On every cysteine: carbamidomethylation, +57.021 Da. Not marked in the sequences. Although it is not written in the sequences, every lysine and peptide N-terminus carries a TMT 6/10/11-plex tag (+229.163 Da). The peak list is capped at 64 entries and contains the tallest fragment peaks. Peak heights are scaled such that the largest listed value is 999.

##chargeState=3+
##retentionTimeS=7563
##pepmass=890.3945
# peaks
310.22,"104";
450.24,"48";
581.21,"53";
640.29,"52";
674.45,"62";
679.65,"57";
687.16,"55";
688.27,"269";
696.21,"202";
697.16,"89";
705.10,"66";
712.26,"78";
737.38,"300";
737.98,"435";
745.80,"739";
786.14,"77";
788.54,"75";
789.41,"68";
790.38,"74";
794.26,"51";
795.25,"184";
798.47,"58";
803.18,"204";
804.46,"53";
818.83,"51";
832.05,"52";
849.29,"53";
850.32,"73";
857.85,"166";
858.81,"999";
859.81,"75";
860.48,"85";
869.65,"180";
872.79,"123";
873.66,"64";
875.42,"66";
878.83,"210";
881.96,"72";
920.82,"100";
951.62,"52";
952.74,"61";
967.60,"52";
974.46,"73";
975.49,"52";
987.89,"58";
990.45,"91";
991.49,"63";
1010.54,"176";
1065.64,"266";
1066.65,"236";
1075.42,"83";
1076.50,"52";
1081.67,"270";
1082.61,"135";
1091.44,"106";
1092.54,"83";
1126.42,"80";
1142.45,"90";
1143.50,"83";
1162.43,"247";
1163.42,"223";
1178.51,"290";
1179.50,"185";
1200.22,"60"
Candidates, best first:
1. TIM[+15.9949]VNYNPETVSTDYDMCDR: 0.65
2. TIMVNYNPETVSTDYDM[+15.9949]CDR: 0.30
Explained peaks (first sequence): 450.24 [y3], 581.21 [y4], 696.21 [y5], 974.46 [y7], 1075.42 [y8], 1162.43 [y9], 795.25 [y13(2+)], 990.45 [y16(2+)], 804.46 [b5], 967.60 [b6], 1081.67 [b7], 1178.51 [b8], 705.10 [b10(2+)], 737.38 [y12-18(2+)], 745.80 [b11-18(2+) or y12(2+)], 697.16 [y5 iso1], 975.49 [y7 iso1], 1076.50 [y8 iso1], 1082.61 [b7 iso1], 1163.42 [y9 iso1], 1179.50 [b8 iso1]

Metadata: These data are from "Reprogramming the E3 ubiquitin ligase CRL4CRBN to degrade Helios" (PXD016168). The biological source of the sample is Homo sapiens. The sample: run type: fraction series; strain: Jurkat; material: cells; health: T-cell acute lymphoblastic leukemia cell line; time: 4 hours; tmt channels: vehicle (DMSO) x3, ALV1 1 µM, ALV2 1 µM; fraction: 21. Digestion was done with trypsin. The measurements used Orbitrap Fusion Lumos as the mass spectrometer and CID for fragmentation. Expect fragment mass errors of up to 0.5 m/z.